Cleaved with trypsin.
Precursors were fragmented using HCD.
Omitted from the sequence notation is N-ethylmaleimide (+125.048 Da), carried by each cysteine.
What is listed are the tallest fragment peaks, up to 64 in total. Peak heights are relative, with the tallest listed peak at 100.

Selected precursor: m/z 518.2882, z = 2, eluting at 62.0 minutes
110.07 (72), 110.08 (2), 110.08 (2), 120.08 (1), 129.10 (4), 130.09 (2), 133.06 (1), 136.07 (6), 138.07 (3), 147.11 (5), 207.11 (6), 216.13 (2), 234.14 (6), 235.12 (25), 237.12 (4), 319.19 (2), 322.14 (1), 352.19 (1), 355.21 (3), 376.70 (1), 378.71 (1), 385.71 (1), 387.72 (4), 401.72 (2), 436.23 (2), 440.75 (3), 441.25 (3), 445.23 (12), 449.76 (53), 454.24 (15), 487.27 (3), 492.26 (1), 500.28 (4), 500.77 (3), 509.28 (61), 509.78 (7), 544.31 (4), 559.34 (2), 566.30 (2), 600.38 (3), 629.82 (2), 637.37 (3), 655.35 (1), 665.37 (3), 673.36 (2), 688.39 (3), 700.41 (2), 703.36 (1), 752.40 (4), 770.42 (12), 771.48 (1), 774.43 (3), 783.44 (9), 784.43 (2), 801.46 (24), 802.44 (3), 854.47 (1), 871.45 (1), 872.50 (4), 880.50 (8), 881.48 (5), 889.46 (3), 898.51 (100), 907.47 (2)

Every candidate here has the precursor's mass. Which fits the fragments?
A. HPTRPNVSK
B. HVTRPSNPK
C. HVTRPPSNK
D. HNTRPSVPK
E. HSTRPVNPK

A, which is HPTRPNVSK.

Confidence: high
Interpreted peaks:
110.07 → immonium H
129.10 → y1-H2O
130.09 → y1-NH3
147.11 → y1
216.13 → y2-H2O
234.14 → y2
235.12 → b2
352.19 → b6^2
355.21 → PTR internal
401.72 → b7^2
436.23 → b8-H2O^2
440.75 → y8-H2O^2
441.25 → y8-NH3^2
445.23 → b8^2
449.76 → y8^2
492.26 → b4
509.28 → parent-H2O^2
509.78 → parent-NH3^2
544.31 → y5
566.30 → PTRPN internal
665.37 → PTRPNV internal
700.41 → y6
703.36 → b6
774.43 → a7
783.44 → y7-H2O
784.43 → b7-H2O
801.46 → y7
802.44 → b7
871.45 → b8-H2O
880.50 → y8-H2O
881.48 → y8-NH3
889.46 → b8
898.51 → y8